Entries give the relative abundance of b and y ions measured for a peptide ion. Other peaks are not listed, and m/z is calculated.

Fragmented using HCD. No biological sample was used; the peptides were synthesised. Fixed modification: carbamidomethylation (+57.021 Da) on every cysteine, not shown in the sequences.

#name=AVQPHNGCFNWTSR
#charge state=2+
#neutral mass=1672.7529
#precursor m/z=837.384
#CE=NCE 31
peak_mz       I(rel) [%]    Ion
=========================================
171.113       11            b2
175.119       5             y1
262.151       2             y2
299.171       9             b3
363.199       6             y3
533.283       4             b5
549.278       4             y4
639.775       32            y10 2+
647.326       2             b6
663.321       5             y5
688.302       100           y11 2+
752.331       5             y12 2+
810.389       5             y6
970.420       2             y7
1027.441      22            y8
1125.489      2             b10
1141.484      35            y9
1278.543      10            y10
1375.596      44            y11
//

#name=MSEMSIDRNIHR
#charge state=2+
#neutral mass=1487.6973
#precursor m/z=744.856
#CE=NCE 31
peak_mz       I(rel) [%]    Ion
=========================================
175.119       100           y1
219.080       9             b2
312.178       13            y2
348.122       19            b3
425.262       3             y3
479.163       4             b4
539.305       7             y4
571.298       51            y9 2+
635.820       7             y10 2+
657.800       10            b11 2+
679.336       6             y11 2+
695.406       18            y5
794.306       7             b7
950.407       3             b8
1064.450      7             b9
1177.534      15            b10
1270.632      3             y10
1314.593      51            b11
//

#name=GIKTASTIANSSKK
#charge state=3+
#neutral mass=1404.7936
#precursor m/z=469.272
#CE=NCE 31
peak_mz       I(rel) [%]    Ion
=========================================
147.113       24            y1
171.113       7             b2
275.208       7             y2
282.161       4             y5 2+
317.680       18            y6 2+
330.190       2             b7 2+
362.240       7             y3
374.222       7             y7 2+
400.255       4             b4
424.745       3             y8 2+
449.272       22            y4
468.261       4             y9 2+
471.293       4             b5
503.780       3             y10 2+
554.304       10            y11 2+
558.325       12            b6
563.315       48            y5
618.351       23            y12 2+
630.351       3             b13 2+
634.352       100           y6
659.372       46            b7
747.436       16            y7
772.456       8             b8
848.484       3             y8
935.516       4             y9
//

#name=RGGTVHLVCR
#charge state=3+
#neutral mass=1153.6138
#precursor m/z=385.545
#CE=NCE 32
peak_mz       I(rel) [%]    Ion
=========================================
175.119       30            y1
271.151       2             b3
304.667       31            b6 2+
335.150       15            y2
342.684       21            y5 2+
361.209       5             b7 2+
372.199       37            b4
434.218       73            y3
471.267       100           b5
499.764       2             y9 2+
547.302       98            y4
608.326       18            b6
684.361       14            y5
//

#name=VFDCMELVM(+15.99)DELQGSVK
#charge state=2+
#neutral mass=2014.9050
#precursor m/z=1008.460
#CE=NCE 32
peak_mz       I(rel) [%]    Ion
=========================================
147.113       44            y1
246.181       31            y2
247.144       38            b2
333.213       22            y3
362.171       48            b3
390.235       61            y4
518.293       42            y5
522.202       16            b4
631.377       48            y6
760.420       32            y7
782.285       23            b6
875.447       45            y8
895.369       23            b7
1022.482      100           y9
1121.551      79            y10
1234.635      59            y11
1363.677      36            y12
1654.749      16            y14
//

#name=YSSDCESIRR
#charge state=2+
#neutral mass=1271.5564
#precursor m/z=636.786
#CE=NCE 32
peak_mz       I(rel) [%]    Ion
=========================================
175.119       30            y1
251.103       11            b2
331.220       3             y2
410.708       100           y6 2+
453.162       4             b4
468.222       7             y7 2+
511.738       10            y8 2+
531.336       6             y4
555.254       13            y9 2+
820.409       3             y6
1098.452      11            b9
//

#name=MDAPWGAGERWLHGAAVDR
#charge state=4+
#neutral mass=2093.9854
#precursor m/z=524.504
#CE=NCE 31
peak_mz       I(rel) [%]    Ion
=========================================
175.119       16            y1
247.075       30            b2
318.112       9             b3
363.188       7             y7 2+
419.730       1             y8 2+
460.251       3             y4
479.916       2             y13 3+
498.924       7             y14 3+
531.289       4             y5
560.950       17            y15 3+
588.310       15            y6
590.820       3             y10 2+
593.301       100           y16 3+
616.980       25            y17 3+
655.322       14            y18 3+
683.852       12            y12 2+
719.371       9             y13 2+
725.369       6             y7
747.882       59            y14 2+
838.453       1             y8
840.921       39            y15 2+
889.448       13            y16 2+
//

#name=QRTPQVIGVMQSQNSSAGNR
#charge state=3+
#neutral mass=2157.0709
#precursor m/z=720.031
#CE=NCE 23
peak_mz       I(rel) [%]    Ion
=========================================
346.183       33            y3
355.701       22            b6 2+
412.243       22            b7 2+
417.220       22            y4
440.754       67            b8 2+
460.713       11            y9 2+
490.288       100           b9 2+
504.252       33            y5
524.742       22            y10 2+
555.808       33            b10 2+
590.262       33            y11 2+
591.284       44            y6
611.326       22            b5
619.837       56            b11 2+
663.353       44            b12 2+
668.307       22            y13 2+
705.327       89            y7
710.394       44            b6
724.849       22            y14 2+
727.383       33            b13 2+
784.404       22            b14 2+
823.478       33            b7
827.920       22            b15 2+
833.386       44            y8
871.436       11            b16 2+
880.500       33            b8
920.418       100           y9
1048.477      67            y10
1110.609      22            b10
1179.517      44            y11
1335.607      22            y13
//

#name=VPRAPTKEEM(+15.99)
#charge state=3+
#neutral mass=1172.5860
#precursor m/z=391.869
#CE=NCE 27
peak_mz       I(rel) [%]    Ion
=========================================
166.053       5             y1
424.267       2             b4
489.240       2             y8 2+
504.777       1             b9 2+
537.766       100           y9 2+
552.233       2             y4
653.281       1             y5
821.371       1             y7
//

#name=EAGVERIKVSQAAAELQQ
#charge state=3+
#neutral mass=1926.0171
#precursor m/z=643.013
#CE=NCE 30
peak_mz       I(rel) [%]    Ion
=========================================
147.076       100           y1
201.087       9             b2
258.108       39            b3
275.135       11            y2
357.177       3             b4
388.219       2             y3
599.333       2             b11 2+
670.370       15            b13 2+
705.889       15            b14 2+
755.405       13            b7
770.410       63            b15 2+
826.952       24            b16 2+
835.465       11            y15 2+
883.500       6             b8
890.981       18            b17 2+
982.568       6             b9
1069.600      2             b10
1197.659      3             b11
1268.696      2             b12
1339.733      1             b13
//

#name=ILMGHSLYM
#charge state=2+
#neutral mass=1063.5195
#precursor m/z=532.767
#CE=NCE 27
peak_mz       I(rel) [%]    Ion
=========================================
150.058       66            y1
227.175       50            b2
313.122       38            y2
320.168       1             b6 2+
376.710       4             b7 2+
419.683       1             y7 2+
458.241       2             b8 2+
476.225       3             y8 2+
552.296       6             b5
639.328       22            b6
650.297       8             y5
707.318       16            y6
752.412       50            b7
838.359       100           y7
915.476       47            b8
951.443       37            y8
//

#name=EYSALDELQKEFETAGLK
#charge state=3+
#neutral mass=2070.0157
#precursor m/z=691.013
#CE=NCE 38
peak_mz       I(rel) [%]    Ion
=========================================
147.113       76            y1
260.197       35            y2
293.113       19            b2
317.218       76            y3
380.145       5             b3
388.255       49            y4
489.303       68            y5
511.779       14            y9 2+
618.346       46            y6
632.351       22            y11 2+
696.872       19            y12 2+
754.386       35            y13 2+
765.414       76            y7
810.928       24            y14 2+
846.446       11            y15 2+
889.962       19            y16 2+
894.457       100           y8
1022.552      100           y9
1150.610      35            y10
1263.694      19            y11
1392.737      5             y12
1507.764      11            y13
//

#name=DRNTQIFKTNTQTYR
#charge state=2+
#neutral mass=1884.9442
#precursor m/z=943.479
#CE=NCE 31
peak_mz       I(rel) [%]    Ion
=========================================
175.119       30            y1
883.427       10            y7
885.966       100           y14 2+
1158.590      10            y9
//